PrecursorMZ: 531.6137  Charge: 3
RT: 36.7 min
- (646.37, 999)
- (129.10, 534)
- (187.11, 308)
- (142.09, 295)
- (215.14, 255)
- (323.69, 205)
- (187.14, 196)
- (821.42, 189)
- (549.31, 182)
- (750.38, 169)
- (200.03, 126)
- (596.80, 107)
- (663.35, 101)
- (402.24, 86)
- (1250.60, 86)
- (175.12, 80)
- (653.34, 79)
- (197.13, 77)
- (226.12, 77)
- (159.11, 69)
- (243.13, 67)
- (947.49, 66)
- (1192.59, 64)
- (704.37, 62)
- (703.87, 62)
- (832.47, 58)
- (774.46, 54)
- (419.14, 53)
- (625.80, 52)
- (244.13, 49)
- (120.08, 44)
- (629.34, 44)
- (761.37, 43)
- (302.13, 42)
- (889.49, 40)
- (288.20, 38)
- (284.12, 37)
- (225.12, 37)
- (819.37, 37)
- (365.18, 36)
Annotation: y1 at 175.12, y2 at 288.20, y3 at 402.24, y4 at 549.31, y5 at 646.37, y5²⁺ at 323.69, y6 at 774.46, y7 at 889.49, y10 at 1192.59, y10²⁺ at 596.80, y11²⁺ at 653.34, y12²⁺ at 703.87, b7 at 819.37, y5-NH3 at 629.34, a1 at 159.11, int. TI-CO at 187.14, int. TI-H2O at 197.13, int. TI at 215.14, int. DK at 244.13, int. SSED at 419.14, F immonium at 120.08, y12²⁺+i at 704.37
Proposed peptides:
1. K(cm)TISSEDKPFNLR, probability 0.75
2. another sequence or form, probability 0.25

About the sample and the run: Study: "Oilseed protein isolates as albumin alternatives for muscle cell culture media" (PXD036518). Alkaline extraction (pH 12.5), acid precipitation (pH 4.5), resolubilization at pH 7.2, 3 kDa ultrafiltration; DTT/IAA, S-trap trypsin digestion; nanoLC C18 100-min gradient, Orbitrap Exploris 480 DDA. Recorded for this sample: organism: Glycine max; material: soybean protein isolate; extract: alkaline extraction, acid precipitation, soluble at pH 7.2, ultrafiltration 3 kDa. Cleaved with trypsin. Instrument and fragmentation method: Orbitrap Exploris 480, HCD.